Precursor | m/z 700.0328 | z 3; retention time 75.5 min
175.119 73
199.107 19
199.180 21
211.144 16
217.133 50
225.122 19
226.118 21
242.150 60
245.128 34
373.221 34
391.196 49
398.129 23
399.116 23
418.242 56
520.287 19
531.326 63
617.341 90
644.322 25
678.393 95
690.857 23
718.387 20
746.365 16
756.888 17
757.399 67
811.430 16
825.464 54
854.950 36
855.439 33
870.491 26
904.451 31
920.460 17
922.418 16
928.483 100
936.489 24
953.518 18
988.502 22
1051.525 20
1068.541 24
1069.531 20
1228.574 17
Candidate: GKLC[Carbamidomethyl]GGALLC[Carbamidomethyl]DKFFITAAR, probability 0.90
Modifications: carbamidomethylation on C4 and carbamidomethylation on C10
Chemical formula: C93H152N26O25S2
Monoisotopic mass: 2097.0863 Da
Error: -4.7 ppm
Matched intensity: 41%
Bonds covered: 8 of 18
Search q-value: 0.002
From protein: Uncharacterized protein (DPMN_145574, A0A9D4F4A5)
Taxon: Dreissena polymorpha
Observed mass: 2097.077 Da
Stretches of unproven order: G1-A7, C10-K12, T16-A18
Matched peaks: {"175.119": "y1+", "242.150": "internal GAL", "391.196": "internal DKF", "418.242": "y4+", "531.326": "y5+", "644.322": "b7+", "678.393": "y6+", "757.399": "b8+", "811.430": "y15-H2O++", "825.464": "y7+", "870.491": "b9+"}

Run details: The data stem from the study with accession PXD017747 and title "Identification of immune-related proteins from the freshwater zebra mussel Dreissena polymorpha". This sample is of Dreissena polymorpha origin. Protease for the digest: trypsin. Run on Q Exactive HF.